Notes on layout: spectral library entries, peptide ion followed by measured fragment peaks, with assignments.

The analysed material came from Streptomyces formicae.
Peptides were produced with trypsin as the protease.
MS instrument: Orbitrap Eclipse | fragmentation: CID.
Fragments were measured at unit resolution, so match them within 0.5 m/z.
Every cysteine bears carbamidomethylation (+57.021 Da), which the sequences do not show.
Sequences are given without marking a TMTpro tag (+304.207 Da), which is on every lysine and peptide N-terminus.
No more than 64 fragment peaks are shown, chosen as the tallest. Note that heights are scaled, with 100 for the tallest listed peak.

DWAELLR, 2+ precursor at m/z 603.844
moz = 230.2 | i = 6
moz = 271.1 | i = 3 | ann = y(2)-NH3
moz = 385.2 | i = 10 | ann = y(6)-H2O^2
moz = 401.2 | i = 31 | ann = y(3)
moz = 419.2 | i = 8
moz = 419.6 | i = 7
moz = 420.2 | i = 54 | ann = b(1)
moz = 428.2 | i = 4
moz = 428.7 | i = 14
moz = 451.3 | i = 26
moz = 452.4 | i = 4
moz = 489.3 | i = 3
moz = 492.8 | i = 5
moz = 493.2 | i = 22
moz = 502.2 | i = 10
moz = 503.7 | i = 6
moz = 528.7 | i = 5
moz = 529.2 | i = 9
moz = 529.7 | i = 5
moz = 538.4 | i = 16
moz = 554.2 | i = 8
moz = 561.3 | i = 4
moz = 566.5 | i = 7
moz = 569.0 | i = 10
moz = 573.3 | i = 4
moz = 576.3 | i = 6
moz = 582.8 | i = 8
moz = 585.9 | i = 13
moz = 586.3 | i = 4
moz = 587.2 | i = 4
moz = 591.7 | i = 6
moz = 592.2 | i = 4
moz = 594.8 | i = 31 | ann = precursor-H2O^2
moz = 595.3 | i = 10
moz = 623.4 | i = 5
moz = 632.4 | i = 7
moz = 636.5 | i = 17
moz = 639.4 | i = 4
moz = 667.7 | i = 5
moz = 668.3 | i = 4
moz = 671.1 | i = 17
moz = 677.3 | i = 7 | ann = b(3)
moz = 679.8 | i = 10
moz = 680.3 | i = 6
moz = 769.4 | i = 4 | ann = y(6)-H2O
moz = 787.4 | i = 75 | ann = y(6)
moz = 788.4 | i = 10
moz = 806.4 | i = 44 | ann = b(4)
moz = 807.3 | i = 4 | ann = b(4)+i
moz = 906.4 | i = 3
moz = 919.5 | i = 24 | ann = b(5)
moz = 977.3 | i = 4
moz = 977.7 | i = 8
moz = 1032.5 | i = 21 | ann = b(6)
moz = 1033.6 | i = 7 | ann = b(6)+i
moz = 1046.5 | i = 34
moz = 1047.5 | i = 11
moz = 1048.5 | i = 7
moz = 1049.5 | i = 20
moz = 1050.5 | i = 46
moz = 1051.6 | i = 100
moz = 1052.5 | i = 25
moz = 1078.5 | i = 4
moz = 1079.5 | i = 7
How sure: very likely, 95%